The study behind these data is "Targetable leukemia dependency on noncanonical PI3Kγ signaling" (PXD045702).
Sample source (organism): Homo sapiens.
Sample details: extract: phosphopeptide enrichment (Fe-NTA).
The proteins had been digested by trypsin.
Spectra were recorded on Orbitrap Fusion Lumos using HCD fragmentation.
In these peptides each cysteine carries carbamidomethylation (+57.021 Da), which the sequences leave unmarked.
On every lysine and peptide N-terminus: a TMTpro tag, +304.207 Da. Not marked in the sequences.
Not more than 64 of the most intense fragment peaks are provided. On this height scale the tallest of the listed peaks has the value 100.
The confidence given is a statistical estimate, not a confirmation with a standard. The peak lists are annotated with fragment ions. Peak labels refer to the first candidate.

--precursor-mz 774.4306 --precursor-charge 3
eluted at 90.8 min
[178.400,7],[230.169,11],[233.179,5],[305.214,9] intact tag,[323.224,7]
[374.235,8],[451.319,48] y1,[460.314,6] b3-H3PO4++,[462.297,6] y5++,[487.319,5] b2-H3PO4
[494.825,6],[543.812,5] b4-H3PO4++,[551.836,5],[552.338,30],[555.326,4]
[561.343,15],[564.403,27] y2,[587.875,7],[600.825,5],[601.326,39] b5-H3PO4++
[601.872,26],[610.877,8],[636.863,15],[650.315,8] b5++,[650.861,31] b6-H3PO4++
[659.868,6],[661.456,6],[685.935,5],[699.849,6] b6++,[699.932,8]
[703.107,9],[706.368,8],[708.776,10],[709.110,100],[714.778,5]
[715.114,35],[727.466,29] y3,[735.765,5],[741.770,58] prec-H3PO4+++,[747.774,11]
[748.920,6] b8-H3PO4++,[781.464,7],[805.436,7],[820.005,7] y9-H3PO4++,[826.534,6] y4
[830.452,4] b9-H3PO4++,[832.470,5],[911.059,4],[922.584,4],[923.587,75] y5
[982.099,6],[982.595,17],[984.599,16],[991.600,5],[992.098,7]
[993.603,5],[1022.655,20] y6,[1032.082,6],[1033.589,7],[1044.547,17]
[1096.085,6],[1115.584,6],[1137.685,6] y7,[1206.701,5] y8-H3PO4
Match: S[Phospho]IKS[Phospho]DVPVYLK
Match confidence: 99%
Other contenders: none
Molecular formula: C82[13C]21H174N16[15N]6O32P2 | Theoretical neutral mass: 2320.2666 Da | Error: +1.4 ppm | Share of listed intensity explained: 45% | Cleavages seen: 7 of 10 | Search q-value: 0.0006 | Observed mass: 2320.270 Da | Residues the ladder does not order: S1-S4